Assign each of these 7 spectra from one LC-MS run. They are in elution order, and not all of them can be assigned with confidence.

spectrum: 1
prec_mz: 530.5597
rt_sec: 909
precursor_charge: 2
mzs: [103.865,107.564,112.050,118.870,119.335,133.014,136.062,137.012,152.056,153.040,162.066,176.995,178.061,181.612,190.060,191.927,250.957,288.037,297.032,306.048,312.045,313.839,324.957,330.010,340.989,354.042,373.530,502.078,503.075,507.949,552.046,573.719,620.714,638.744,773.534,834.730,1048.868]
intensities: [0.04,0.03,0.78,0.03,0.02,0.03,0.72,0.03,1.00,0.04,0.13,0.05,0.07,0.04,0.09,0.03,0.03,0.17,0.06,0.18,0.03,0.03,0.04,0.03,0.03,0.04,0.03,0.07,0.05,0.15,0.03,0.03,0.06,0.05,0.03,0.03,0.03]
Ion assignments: none
Interpretation: none found

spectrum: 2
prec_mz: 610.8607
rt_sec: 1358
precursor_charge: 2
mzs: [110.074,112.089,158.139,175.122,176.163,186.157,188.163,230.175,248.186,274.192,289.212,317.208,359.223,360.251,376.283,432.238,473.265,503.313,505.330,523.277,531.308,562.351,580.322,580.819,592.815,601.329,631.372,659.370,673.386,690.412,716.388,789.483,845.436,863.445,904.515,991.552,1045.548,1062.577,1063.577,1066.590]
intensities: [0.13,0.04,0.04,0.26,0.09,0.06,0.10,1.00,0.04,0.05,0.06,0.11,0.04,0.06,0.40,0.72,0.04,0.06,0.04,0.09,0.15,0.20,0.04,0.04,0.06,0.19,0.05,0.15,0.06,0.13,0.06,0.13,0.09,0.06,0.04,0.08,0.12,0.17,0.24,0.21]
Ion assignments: 376.283 (y1), 562.351 (y2), 690.412 (y4), 904.515 (y6), 317.208 (b1), 531.308 (b3), 659.370 (b5), 845.436 (b6), 673.386 (y4-17), 289.212 (a1), 503.313 (a3)
Interpretation: (tmt)-SVDAGWK(tmt)
Conf.: 30%
Other candidates: none found

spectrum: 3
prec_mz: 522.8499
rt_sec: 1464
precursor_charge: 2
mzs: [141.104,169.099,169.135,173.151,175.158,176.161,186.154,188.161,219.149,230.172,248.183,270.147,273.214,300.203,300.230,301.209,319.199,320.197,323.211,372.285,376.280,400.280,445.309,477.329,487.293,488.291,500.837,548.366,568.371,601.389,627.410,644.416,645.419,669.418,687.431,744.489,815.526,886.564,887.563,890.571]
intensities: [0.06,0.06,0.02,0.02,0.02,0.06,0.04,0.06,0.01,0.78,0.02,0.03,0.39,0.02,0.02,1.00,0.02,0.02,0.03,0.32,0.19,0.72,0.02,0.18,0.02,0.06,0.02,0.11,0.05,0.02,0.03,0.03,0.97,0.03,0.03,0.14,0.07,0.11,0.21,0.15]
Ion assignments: none
Interpretation: no confident match

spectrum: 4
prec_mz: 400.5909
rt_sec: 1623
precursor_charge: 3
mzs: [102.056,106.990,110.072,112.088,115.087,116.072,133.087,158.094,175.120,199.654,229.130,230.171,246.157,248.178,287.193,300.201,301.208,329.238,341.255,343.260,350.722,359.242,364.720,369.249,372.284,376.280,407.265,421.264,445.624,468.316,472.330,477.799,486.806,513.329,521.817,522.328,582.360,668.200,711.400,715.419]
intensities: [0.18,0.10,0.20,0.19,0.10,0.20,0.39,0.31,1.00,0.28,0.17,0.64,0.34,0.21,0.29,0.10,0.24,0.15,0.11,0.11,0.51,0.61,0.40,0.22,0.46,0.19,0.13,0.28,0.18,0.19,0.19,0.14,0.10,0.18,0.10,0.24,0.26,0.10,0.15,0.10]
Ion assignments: 175.120 (y1), 246.157 (y2), 359.242 (y3), 472.330 (y4), 715.419 (y6), 300.201 (b3(2+)), 364.720 (b4(2+)), 421.264 (b5(2+)), 477.799 (b6(2+)), 513.329 (b7(2+)), 158.094 (y1-17), 229.130 (y2-17), 468.316 (b2-17), 582.360 (b3-17), 711.400 (b4-17), 102.056 (imm. E), 112.088 (imm. R-17), 230.171 (whole tag)
Interpretation: (tmt)-RVNELLAR
Conf.: 95%
Other candidates: none found
Mods: a TMT 6/10/11-plex tag on the N-terminus

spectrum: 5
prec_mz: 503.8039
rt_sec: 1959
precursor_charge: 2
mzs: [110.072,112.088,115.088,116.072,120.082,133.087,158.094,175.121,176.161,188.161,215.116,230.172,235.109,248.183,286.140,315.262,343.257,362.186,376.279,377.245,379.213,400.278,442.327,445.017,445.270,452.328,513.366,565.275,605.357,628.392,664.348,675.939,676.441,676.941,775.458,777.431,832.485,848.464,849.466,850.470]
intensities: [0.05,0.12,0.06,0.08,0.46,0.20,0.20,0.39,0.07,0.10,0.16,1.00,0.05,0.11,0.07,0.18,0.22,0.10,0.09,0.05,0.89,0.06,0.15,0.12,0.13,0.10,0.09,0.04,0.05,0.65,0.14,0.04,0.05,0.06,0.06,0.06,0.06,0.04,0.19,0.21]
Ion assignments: 175.121 (y1), 379.213 (y3), 565.275 (y5), 664.348 (y6), 343.257 (b1), 442.327 (b2), 513.366 (b3), 628.392 (b4), 775.458 (b5), 832.485 (b6), 158.094 (y1-17), 215.116 (y2-17), 362.186 (y3-17), 315.262 (a1), 286.140 (int VAD), 112.088 (imm. R-17), 120.082 (imm. F), 230.172 (whole tag)
Interpretation: (tmt)-IVADFGR
Conf.: 90%
Other candidates: none found
Mods: a TMT 6/10/11-plex tag on the N-terminus

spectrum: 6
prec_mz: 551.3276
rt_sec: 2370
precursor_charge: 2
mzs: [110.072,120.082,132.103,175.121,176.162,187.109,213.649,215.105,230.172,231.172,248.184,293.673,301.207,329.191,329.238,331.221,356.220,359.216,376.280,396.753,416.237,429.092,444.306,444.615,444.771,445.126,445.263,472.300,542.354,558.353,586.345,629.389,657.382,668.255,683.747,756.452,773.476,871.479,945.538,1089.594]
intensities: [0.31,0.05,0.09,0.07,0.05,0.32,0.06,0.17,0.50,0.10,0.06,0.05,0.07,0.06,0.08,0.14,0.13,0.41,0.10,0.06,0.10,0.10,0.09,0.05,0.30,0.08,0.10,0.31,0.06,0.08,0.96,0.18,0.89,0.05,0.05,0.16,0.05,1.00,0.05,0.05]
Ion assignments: 132.103 (y1), 231.172 (y2), 359.216 (b1), 472.300 (b2), 586.345 (b3), 657.382 (b4), 756.452 (b5), 871.479 (b6), 331.221 (a1), 444.306 (a2), 558.353 (a3), 629.389 (a4), 187.109 (int VD-28), 215.105 (int VD), 230.172 (whole tag)
Interpretation: (tmt)-ELNAVDVL
Conf.: 95%
Other candidates: none found
Mods: a TMT 6/10/11-plex tag on the N-terminus

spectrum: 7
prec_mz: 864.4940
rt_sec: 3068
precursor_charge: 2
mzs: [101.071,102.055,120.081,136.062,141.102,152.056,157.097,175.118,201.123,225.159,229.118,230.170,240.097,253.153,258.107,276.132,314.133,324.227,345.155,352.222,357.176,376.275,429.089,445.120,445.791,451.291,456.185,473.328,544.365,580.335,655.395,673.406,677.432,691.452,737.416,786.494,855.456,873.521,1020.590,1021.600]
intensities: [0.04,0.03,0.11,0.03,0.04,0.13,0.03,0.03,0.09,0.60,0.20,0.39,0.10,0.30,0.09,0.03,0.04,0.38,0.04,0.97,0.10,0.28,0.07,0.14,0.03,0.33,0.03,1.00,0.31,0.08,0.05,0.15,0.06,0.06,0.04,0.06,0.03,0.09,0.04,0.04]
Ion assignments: none
Interpretation: none found

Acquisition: A single TMT-labelled proteomics run of an Erwinia sample, apparently testing acquisition settings (Top10 HCD, isolation width 2, stepped collision energy 45, 60 min gradient). Proteins were digested with trypsin. For these spectra the fragmentation method was HCD.